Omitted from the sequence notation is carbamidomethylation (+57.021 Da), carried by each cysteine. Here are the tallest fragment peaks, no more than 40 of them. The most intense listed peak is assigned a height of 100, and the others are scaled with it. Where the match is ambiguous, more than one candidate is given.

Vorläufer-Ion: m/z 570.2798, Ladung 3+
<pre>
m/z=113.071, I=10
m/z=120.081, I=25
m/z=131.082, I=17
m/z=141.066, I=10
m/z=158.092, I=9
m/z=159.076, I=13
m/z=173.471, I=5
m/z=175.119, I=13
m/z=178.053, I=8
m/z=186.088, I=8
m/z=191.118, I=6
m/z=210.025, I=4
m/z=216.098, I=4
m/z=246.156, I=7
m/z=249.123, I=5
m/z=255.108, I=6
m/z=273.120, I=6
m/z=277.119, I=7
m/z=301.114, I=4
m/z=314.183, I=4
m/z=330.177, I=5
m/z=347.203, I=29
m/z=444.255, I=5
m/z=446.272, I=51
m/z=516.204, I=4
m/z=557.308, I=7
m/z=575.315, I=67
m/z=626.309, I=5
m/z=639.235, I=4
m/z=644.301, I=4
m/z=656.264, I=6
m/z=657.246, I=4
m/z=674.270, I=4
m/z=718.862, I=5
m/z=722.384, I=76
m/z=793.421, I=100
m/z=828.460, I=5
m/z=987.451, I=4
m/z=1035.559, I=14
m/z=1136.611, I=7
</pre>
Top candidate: GTNADNTK(gg)AFEVTAR [99%]
Modifications: a diglycine remnant of ubiquitin on K8 | Monoisotopic mass: 1707.8176 Da | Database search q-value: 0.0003 | Protein: Villin-1 (Vil1, Q62468) | Location: 522-536 | Measured neutral mass: 1707.818 Da
Interpreted peaks: 175.119 y1; 246.156 y2; 347.203 y3; 446.272 y4; 575.315 y5; 722.384 y6; 793.421 y7; 1035.559 y8; 1136.611 y9; 718.862 y12²⁺; 159.076 b2; 273.120 b3; 674.270 b7; 987.451 b9; 158.092 y1-NH3; 330.177 y3-NH3; 557.308 y5-H2O; 141.066 b2-H2O; 255.108 b3-H2O; 656.264 b7-H2O; 657.246 b7-NH3; 131.082 a2; 186.088 internal NA; 216.098 internal TN; 249.123 internal FE-CO; 277.119 internal FE; 301.114 internal NAD; 314.183 internal K(gg)A; 120.081 F immonium

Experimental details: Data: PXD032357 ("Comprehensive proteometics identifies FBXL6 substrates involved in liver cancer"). The sample analysed here came from Mus musculus. Sample details: material: liver tissue; health: hepatocellular carcinoma. The peptides result from digestion with trypsin. Acquisition details: instrument Orbitrap Fusion, fragmentation HCD.